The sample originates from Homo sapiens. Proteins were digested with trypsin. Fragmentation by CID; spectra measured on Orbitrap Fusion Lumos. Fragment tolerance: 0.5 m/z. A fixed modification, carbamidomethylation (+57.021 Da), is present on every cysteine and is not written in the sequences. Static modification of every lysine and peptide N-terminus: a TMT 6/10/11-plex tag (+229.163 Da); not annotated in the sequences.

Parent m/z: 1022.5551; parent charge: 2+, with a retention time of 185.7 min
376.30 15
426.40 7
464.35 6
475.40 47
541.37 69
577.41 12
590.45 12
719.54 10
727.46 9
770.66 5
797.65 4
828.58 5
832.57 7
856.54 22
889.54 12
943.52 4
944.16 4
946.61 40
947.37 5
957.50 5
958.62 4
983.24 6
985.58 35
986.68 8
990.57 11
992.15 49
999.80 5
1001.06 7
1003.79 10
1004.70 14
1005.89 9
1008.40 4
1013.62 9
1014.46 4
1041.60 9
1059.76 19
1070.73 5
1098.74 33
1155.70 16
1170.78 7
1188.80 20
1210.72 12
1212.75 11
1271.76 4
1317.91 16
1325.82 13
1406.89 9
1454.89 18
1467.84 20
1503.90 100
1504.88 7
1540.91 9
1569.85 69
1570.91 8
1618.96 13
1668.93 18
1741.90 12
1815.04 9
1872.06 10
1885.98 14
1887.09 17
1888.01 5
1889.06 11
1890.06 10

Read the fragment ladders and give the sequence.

Precursor m/z 1022.5551 at 2+ works out to 2043.096 Da neutral mass.

y series read C-terminus first; origin at water plus a proton (19.018):
y1 376.30: +357.28 = K(+229.16)
y2 475.40: +99.10 = V
y3 590.45: +115.05 = D
y4 719.54: +129.09 = E
y5 832.57: +113.03 = L/I
y6 889.54: +56.97 = G
y7 946.61: +57.07 = G
y8 1059.76: +113.15 = L/I
y9 1188.80: +129.04 = E
y10 1317.91: +129.11 = E
y11 1503.90: +185.99 = W
y12 1618.96: +115.06 = D
What remains between the final y ion and the whole peptide (MH+)? 425.14 = a gap (could be P + V, after taking off the terminal +229.16, in either order)

b-ion ladder, read starting at the N-terminus, from a single proton (1.007):
b2 426.40: +425.39 = a gap (could be P + V, after taking off the terminal +229.16, in either order)
b3 541.37: +114.97 = D
b4 727.46: +186.09 = W
b5 856.54: +129.08 = E
b6 985.58: +129.04 = E
b7 1098.74: +113.16 = L/I
b8 1155.70: +56.96 = G
b9 1212.75: +57.05 = G
b10 1325.82: +113.07 = L/I
b11 1454.89: +129.07 = E
b12 1569.85: +114.96 = D
b13 1668.93: +99.08 = V
Gap between the last b ion and the whole peptide (MH+, less water): 357.16 = K(+229.16)

These steps get as far as <425.39>DWEELGGLEDVK, leaving the gaps open. Leu and Ile weigh the same, so both are written L.

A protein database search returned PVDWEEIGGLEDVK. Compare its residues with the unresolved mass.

Gap 425.39 -> [TMT6plex]-PV (425.284)
The peptide's calculated mass is 2043.093 Da.

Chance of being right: 0.99
Ion assignments: y1 at 376.30, b2 at 426.40, y2 at 475.40, b3 at 541.37, y3 at 590.45, y4 at 719.54, b4 at 727.46, a5 at 828.58, y5 at 832.57, b5 at 856.54, y6 at 889.54, y7 at 946.61, a6 at 957.50, b6 at 985.58, b6 isotope at 986.68, parent-H2O^2+ at 1013.62, y8 at 1059.76, a7 at 1070.73, b7 at 1098.74, b8 at 1155.70, y9-H2O at 1170.78, y9 at 1188.80, b9 at 1212.75, y10 at 1317.91, b10 at 1325.82, b11 at 1454.89, y11 at 1503.90, y11 isotope at 1504.88, b12 at 1569.85, b12 isotope at 1570.91, y12 at 1618.96, b13 at 1668.93